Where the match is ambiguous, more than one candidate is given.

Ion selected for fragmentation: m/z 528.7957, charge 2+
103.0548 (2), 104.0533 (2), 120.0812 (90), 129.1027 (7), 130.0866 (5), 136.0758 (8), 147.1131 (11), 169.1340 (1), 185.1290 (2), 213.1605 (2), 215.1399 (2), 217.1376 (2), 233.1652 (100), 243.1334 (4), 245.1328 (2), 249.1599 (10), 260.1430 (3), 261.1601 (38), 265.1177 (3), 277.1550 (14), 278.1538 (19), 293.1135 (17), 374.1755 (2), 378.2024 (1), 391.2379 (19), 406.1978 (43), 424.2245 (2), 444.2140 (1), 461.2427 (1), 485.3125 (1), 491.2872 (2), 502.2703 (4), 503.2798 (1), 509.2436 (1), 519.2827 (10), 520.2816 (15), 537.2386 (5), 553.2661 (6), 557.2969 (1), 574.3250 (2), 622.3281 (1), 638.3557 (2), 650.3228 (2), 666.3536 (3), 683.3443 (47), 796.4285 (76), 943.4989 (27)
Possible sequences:
#1 LFIYELMK [almost certain, 99%]
Mods: none; Calculated monoisotopic mass: 1055.5725 Da; Bonds covered: 7 of 7; Source protein: Serine/threonine protein phosphatase CPPED1, putative (PF3D7_1403900, Q8IM55); Taxon: Plasmodium falciparum; Observed mass: 1055.577 Da; Order not shown by the fragments: none
Peak assignments:
103.0548 2 ?
104.0533 2 immonium M
120.0812 90 immonium F
129.1027 7 y1-H2O
130.0866 5 y1-NH3
136.0758 8 immonium Y
147.1131 11 y1
169.1340 1 ?
185.1290 2 ?
213.1605 2 ?
215.1399 2 int(EL-CO)
217.1376 2 int(LM-CO)
233.1652 100 a2
243.1334 4 int(EL)
245.1328 2 int(LM)
249.1599 10 int(IY-CO)
260.1430 3 y2-H2O
261.1601 38 b2
265.1177 3 int(YE-CO)
277.1550 14 int(IY)
278.1538 19 y2
293.1135 17 int(YE)
374.1755 2 int(ELM)
378.2024 1 ?
391.2379 19 y3
406.1978 43 int(IYE)
424.2245 2 int(FIY)
444.2140 1 ?
461.2427 1 ?
485.3125 1 ?
491.2872 2 ?
502.2703 4 y4-H2O
503.2798 1 ?
509.2436 1 ?
519.2827 10 int(IYEL)
520.2816 15 y4
537.2386 5 int(YELM)
553.2661 6 int(FIYE)
557.2969 1 ?
574.3250 2 ?
622.3281 1 ?
638.3557 2 a5
650.3228 2 ?
666.3536 3 b5
683.3443 47 y5
796.4285 76 y6
943.4989 27 y7

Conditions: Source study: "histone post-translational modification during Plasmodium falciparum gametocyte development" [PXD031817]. Sample from Plasmodium falciparum 3D7. Recorded for this sample: strain: 3D7; material: gametocytes; extract: acid-extracted histones, in-gel digest. Digestion: trypsin. Analysis was carried out on Q Exactive Plus.